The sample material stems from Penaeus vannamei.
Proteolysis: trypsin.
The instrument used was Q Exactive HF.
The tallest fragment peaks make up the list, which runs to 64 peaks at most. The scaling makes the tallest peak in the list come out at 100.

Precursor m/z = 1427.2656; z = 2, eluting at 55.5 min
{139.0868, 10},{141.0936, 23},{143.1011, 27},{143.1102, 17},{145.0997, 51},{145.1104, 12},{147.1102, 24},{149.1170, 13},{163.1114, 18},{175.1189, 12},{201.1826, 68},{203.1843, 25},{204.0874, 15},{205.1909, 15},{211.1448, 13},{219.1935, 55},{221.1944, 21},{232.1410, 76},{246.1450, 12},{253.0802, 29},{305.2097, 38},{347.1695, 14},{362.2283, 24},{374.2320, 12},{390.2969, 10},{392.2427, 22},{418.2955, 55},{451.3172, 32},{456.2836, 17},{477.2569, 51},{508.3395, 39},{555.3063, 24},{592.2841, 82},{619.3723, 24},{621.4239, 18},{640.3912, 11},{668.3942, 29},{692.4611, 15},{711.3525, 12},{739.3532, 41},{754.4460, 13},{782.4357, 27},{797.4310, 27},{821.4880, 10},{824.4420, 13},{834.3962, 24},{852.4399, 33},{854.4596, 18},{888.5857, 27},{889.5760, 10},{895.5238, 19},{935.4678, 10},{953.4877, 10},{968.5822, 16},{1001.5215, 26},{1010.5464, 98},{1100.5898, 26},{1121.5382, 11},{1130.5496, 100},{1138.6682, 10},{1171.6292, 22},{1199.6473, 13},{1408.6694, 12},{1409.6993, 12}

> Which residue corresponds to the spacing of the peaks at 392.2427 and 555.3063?
The separation is 163.0636, consistent with tyrosine (Y) at residue mass 163.0633.

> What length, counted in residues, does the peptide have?
21 residues.

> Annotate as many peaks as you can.
- 451.32: y1 +K(itraq8)
- 508.34: y2 +G
- 621.42: y3 +L
- 692.46: y4 +A
- 968.58: y6 +FE
- 1138.67: y8 +AV
- 392.24: b1 +(itraq8)-S
- 555.31: b2 +Y
- 668.39: b3 +I
- 797.43: b4 +E
- 854.46: b5 +G
- 1001.52: b6 +F
- 1100.59: b7 +V
- 1171.63: b8 +A
- 640.39: a3
- 305.21: cleaved tag

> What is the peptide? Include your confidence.
  (itraq8)-SYIEGFVASQDDVAVFEALGK(itraq8) (0.99)

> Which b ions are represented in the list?
b1, b2, b3, b4, b5, b6, b7 and b8.